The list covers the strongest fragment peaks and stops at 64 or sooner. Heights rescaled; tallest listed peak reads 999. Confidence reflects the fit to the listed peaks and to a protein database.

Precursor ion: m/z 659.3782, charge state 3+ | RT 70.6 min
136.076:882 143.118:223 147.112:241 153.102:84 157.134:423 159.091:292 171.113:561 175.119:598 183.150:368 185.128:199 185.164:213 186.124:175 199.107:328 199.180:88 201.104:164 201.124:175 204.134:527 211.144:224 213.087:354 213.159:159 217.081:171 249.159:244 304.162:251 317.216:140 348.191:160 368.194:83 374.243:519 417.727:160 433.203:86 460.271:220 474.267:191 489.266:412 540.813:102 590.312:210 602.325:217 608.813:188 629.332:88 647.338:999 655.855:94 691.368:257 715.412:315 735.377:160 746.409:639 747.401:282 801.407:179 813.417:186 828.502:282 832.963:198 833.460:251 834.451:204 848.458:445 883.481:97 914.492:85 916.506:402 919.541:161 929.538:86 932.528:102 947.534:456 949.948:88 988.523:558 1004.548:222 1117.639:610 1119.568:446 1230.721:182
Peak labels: 647.338: y7, 746.409: y8, 1117.639: b11, 204.134: y2, 374.243: y4, 947.534: b9, 848.458: b8, 489.266: y5, 916.506: y10, 183.150: a2, 833.460: y17^2+i, 147.112: y1, 211.144: b2, 590.312: y6, 832.963: y17^2, 474.267: b9^2, 1230.721: b12, 186.124: y2-H2O, 317.216: y3, 883.481: y18^2, 629.332: y7-H2O
Peptide: LPTPRPGEVLGLVGTN[Deamidated]GIGK
Est. probability: 99%
Mods: deamidation on N16
Elemental formula: C88H150N24O27
Calculated monoisotopic mass: 1975.1102 Da
Error: +1.3 ppm
Matched intensity: 42%
Bonds covered: 14 of 19
Taxon: Dreissena polymorpha
Observed mass: 1975.113 Da
Order not fixed by the main ion series: L1-P2, P4-E8

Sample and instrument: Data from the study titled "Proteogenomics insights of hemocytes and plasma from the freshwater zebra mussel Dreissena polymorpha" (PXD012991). Sample: Dreissena polymorpha. The enzyme used for digestion was trypsin. Data were collected on Q Exactive.